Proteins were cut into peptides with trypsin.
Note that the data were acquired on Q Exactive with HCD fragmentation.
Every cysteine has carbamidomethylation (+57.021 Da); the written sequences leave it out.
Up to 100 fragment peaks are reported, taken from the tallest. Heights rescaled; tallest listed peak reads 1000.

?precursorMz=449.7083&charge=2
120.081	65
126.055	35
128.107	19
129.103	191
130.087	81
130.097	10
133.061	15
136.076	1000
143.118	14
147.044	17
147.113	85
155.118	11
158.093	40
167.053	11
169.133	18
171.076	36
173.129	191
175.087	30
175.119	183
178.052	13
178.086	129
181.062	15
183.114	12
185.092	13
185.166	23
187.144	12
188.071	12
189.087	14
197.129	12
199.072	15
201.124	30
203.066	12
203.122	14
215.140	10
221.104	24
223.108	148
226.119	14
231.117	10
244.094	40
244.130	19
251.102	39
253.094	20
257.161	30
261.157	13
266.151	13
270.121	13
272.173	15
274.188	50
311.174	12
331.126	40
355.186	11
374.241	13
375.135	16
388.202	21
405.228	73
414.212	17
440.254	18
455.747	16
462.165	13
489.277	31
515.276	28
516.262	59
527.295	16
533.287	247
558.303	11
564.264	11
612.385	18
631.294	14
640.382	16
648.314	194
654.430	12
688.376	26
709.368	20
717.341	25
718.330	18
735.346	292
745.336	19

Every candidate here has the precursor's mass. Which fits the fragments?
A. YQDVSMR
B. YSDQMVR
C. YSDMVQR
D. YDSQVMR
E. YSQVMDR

Option B.

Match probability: 0.99
Fragment matches:
ion	m/z
y1	175.119
y2	274.188
y3	405.228
y4	533.287
y5	648.314
y6	735.346
b2	251.102
y1-NH3	158.093
y2-NH3	257.161
y3-NH3	388.202
y4-H2O	515.276
y4-NH3	516.262
y5-NH3	631.294
y6-H2O	717.341
a2	223.108
int. SD	203.066
int. MV-CO	203.122
int. MV	231.117
int. DQ	244.094
int. SDQ	331.126
int. DQM	375.135
int. SDQM	462.165
Y immonium	136.076